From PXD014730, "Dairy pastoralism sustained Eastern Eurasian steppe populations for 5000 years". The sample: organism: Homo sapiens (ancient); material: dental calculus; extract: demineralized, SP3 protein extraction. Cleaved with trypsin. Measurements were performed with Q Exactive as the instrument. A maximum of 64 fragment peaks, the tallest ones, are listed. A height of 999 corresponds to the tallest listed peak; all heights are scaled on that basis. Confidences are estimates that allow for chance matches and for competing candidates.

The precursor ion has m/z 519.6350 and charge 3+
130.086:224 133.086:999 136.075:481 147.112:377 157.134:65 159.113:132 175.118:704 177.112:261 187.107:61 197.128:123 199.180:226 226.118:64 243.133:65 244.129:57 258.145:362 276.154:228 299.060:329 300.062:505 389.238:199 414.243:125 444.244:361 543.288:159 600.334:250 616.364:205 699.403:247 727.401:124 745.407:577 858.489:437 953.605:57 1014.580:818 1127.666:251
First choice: VSDKIGVIENLLEK - 99%
Theoretical neutral mass: 1555.8821 Da
Precursor error: +0.7 ppm
Matched intensity: 55%
Backbone bonds with an ion: 10 of 13
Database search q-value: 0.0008
Stretches of unproven order: V1-S2, D3-K4, N10-L11
Annotation:
ion	m/z
y1-NH3+	130.086
y1+	147.112
a2+	159.113
b2+	187.107
internal-IE	243.133
internal-DK	244.129
y2-H2O+	258.145
y2+	276.154
y3+	389.238
internal-SDKI	444.244
b6+	600.334
y5+	616.364
b7+	699.403
y6-H2O+	727.401
y6+	745.407
y7+	858.489
y9+	1014.580
y10+	1127.666